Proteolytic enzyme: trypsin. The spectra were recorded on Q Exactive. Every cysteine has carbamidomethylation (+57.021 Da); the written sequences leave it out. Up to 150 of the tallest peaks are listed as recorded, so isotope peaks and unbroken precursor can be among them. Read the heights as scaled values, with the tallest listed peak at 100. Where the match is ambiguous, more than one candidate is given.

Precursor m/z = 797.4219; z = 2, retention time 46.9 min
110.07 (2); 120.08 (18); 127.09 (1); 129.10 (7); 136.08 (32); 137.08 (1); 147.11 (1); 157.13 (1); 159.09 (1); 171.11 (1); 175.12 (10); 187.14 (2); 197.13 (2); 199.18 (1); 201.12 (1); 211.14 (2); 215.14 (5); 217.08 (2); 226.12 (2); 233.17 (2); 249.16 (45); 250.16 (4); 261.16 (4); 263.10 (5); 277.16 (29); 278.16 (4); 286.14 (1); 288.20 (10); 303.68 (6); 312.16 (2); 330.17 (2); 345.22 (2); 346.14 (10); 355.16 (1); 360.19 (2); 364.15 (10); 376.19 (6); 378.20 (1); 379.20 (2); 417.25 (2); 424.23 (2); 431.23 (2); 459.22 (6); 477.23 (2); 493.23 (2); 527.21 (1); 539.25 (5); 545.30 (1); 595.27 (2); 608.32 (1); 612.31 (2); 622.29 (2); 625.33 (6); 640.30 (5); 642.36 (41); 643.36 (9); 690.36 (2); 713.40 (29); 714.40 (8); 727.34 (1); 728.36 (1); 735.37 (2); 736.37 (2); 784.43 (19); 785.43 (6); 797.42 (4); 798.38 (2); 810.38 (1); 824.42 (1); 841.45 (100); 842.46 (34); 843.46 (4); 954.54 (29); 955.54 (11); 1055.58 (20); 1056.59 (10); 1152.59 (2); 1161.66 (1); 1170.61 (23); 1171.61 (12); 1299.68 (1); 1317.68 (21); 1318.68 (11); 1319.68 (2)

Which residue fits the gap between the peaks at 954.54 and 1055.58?
Subtraction gives 101.04, which matches the residue mass of threonine (T) (101.05).

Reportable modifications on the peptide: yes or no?
None to report.

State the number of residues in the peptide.
It contains 14 residues.

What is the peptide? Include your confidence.
YLFDTLGAAPQELR
Assignment confidence: almost certain

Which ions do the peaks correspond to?
imm. F (120.08), imm. Y (136.08), imm. Y isotope (137.08), int. LG (171.11), y1+ (175.12), int. TL-CO (187.14), int. TL-H2O (197.13), int. TL (215.14), int. DT (217.08), int. PQ (226.12), int. LF-CO (233.17), a2+ (249.16), a2+ isotope (250.16), int. LF (261.16), int. FD (263.10), b2+ (277.16), b2+ isotope (278.16), y2+ (288.20), int. DTL-H2O (312.16), int. DTL (330.17), int. FDT-H2O (346.14), int. PQE (355.16), int. FDT (364.15), int. LFD (376.19), y3+ (417.25), b3+ (424.23), int. LFDT (477.23), b4+ (539.25), y4+ (545.30), a5+ (612.31), b5-H2O+ (622.29), y5-NH3+ (625.33), b5+ (640.30), y5+ (642.36), y5+ isotope (643.36), y6+ (713.40), y6+ isotope (714.40), b6-H2O+ (735.37), y7+ (784.43), y7+ isotope (785.43), precursor++ (797.42), y8+ (841.45), y8+ isotope (842.46), y8+ 2nd isotope (843.46), y9+ (954.54), y9+ isotope (955.54), y10+ (1055.58), y10+ isotope (1056.59), y11+ (1170.61), y11+ isotope (1171.61), y12-H2O+ (1299.68), y12+ (1317.68), y12+ isotope (1318.68), y12+ 2nd isotope (1319.68)

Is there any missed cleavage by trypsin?
None.

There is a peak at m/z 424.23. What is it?
m/z 424.23 is labelled b3+, which refers to the first 3 residues (YLF), charge 1+.